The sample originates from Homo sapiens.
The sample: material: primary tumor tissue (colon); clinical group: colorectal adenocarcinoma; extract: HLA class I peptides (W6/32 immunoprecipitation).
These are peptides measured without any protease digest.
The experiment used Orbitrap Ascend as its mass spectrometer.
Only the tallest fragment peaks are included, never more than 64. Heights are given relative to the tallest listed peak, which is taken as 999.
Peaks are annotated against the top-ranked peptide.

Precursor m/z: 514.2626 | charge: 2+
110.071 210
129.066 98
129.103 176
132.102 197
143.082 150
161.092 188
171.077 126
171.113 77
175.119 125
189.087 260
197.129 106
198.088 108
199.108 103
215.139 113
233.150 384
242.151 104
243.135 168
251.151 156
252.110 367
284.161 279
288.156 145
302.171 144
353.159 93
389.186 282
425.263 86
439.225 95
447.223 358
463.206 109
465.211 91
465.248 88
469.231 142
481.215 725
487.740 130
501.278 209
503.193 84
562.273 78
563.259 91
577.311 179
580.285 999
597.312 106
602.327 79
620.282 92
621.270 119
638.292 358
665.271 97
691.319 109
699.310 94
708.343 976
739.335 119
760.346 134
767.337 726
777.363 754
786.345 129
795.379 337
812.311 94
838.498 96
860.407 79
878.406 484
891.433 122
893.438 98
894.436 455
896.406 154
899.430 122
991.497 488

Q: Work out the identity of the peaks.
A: 110.071: Imm-H, 132.102: y1, 161.092: internal-ST-28, 171.077: internal-ST-18, 189.087: internal-ST, 215.139: y2-18, 233.150: y2, 252.110: b2, 302.171: y3-18, 353.159: b3, 389.186: b7-18^2, 463.206: b4-18, 481.215: b4, 562.273: b5-18, 563.259: b5-17, 580.285: b5, 691.319: b6-17, 708.343: b6, 777.363: b7-18, 795.379: b7, 878.406: b8-18

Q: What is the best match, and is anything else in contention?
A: NHTQVQSTL
Posterior probability: 99%

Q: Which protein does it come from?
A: Calponin-1 (CNN1, P51911), residues 116 to 124.

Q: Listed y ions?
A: y1 and y2.

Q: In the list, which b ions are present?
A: b2, b3, b4, b5, b6 and b7.

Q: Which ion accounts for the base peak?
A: The m/z 580.285 peak is b5, meaning the first 5 residues (NHTQV), charge 1+.